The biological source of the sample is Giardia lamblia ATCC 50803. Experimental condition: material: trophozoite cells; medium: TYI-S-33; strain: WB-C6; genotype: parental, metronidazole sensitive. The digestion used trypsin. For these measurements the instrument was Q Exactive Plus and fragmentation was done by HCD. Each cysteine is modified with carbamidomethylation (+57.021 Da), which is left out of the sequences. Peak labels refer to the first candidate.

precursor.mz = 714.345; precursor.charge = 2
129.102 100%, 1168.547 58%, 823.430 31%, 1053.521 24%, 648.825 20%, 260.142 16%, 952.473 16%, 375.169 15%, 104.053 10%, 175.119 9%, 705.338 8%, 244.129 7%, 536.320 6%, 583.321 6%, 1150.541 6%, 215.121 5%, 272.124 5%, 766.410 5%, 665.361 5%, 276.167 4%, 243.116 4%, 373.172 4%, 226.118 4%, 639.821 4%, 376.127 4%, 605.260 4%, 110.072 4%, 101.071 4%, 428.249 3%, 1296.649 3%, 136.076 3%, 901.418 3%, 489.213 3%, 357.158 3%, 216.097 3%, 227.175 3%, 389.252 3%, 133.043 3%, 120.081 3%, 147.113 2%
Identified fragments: imm(M) (104.05); imm(F) (120.08); y1 (175.12); b2-NH3 (243.12); int. KD (244.13); b2 (260.14); y2 (276.17); b3-H2O (357.16); b3 (375.17); y3 (389.25); y4 (536.32); b5 (605.26); y11-H2O++ (639.82); y11++ (648.83); y5 (665.36); p-H2O++ (705.34); y6 (766.41); y7 (823.43); y8 (952.47); y9 (1053.52); y10-H2O (1150.54); y10 (1168.55); y11 (1296.65)
Peptide matches: {"MKDTEGTEFLTR": "confident"}
Modified residues: none | Chemical formula: C60H98N16O22S | Monoisotopic mass: 1426.6762 Da | Intensity explained: 62% | Backbone bonds with an ion: 11 of 11 | Protein's organism: Giardia intestinalis